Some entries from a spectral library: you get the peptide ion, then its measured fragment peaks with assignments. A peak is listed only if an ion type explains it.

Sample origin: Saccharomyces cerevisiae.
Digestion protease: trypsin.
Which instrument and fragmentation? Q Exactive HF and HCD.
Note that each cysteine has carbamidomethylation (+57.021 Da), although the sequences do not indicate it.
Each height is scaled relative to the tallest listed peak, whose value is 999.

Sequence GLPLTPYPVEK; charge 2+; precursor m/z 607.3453
129.102 104 y1-H2O
130.086 44 y1-NH3
136.076 57 imm Y
143.118 243 a2
147.113 94 y1
169.134 31 internal PV-CO
171.113 64 b2
183.149 675 internal LP-CO
197.128 30 internal PV
211.144 551 internal LP
215.139 64 internal LT
258.145 64 y2-H2O
261.124 68 internal PY
268.165 137 b3
276.155 76 y2
294.181 88 internal PLT-H2O
312.192 346 internal PLT
326.172 93 internal PVE
358.177 32 internal PYP
366.700 68 y6 2+
408.219 150 y7-H2O 2+
417.225 52 y7 2+
457.245 64 internal PYPV
464.761 64 y8-H2O 2+
472.278 675 y4
513.287 270 y9-H2O 2+
522.293 140 y9 2+
572.306 31 internal PLTPY
586.289 58 internal PYPVE
635.342 135 y5
732.393 999 y6
815.431 80 y7-H2O
833.441 827 y7
928.513 37 y8-H2O
946.522 194 y8
1043.578 194 y9
Confidence in the match: 0.99

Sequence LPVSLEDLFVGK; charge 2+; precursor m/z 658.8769
120.081 537 imm F
129.102 194 y1-H2O
147.113 114 y1
169.133 432 internal PV-CO
183.149 255 a2
187.107 58 y2-NH3
197.129 246 internal PV
201.123 162 internal SL
204.134 253 y2
211.144 389 b2
229.117 170 internal DL
233.165 86 internal LF-CO
261.161 67 internal LF
284.160 141 internal PVS
303.203 130 y3
310.211 77 b3
358.162 63 internal LED
376.187 57 internal DLF
379.233 64 b4-H2O
397.245 91 b4
450.273 117 y4
563.356 98 y5
602.336 338 y11 2+
678.381 86 y6
754.394 90 b7
807.427 220 y7
920.511 167 y8
989.521 67 y9-H2O
1007.542 999 y9
1106.608 361 y10
1203.659 110 y11
Confidence in the match: 0.99

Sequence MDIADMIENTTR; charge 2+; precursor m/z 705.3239
175.119 152 y1
219.080 113 a2
247.075 634 b2
300.155 120 internal DIA
360.158 275 b3
490.234 101 y8 2+
491.257 184 y4
620.301 407 y5
733.386 443 y6
864.425 547 y7
979.451 811 y8
1050.490 999 y9
1163.574 214 y10
1278.607 175 y11
Confidence in the match: 0.99

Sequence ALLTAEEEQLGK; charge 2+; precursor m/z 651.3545
129.103 704 y1-H2O
130.086 293 y1-NH3
147.113 554 y1
157.134 999 a2
185.129 815 b2
204.135 195 y2
703.364 233 y6
832.405 440 y7
903.443 743 y8
1004.489 924 y9
1117.571 405 y10
Confidence in the match: 0.90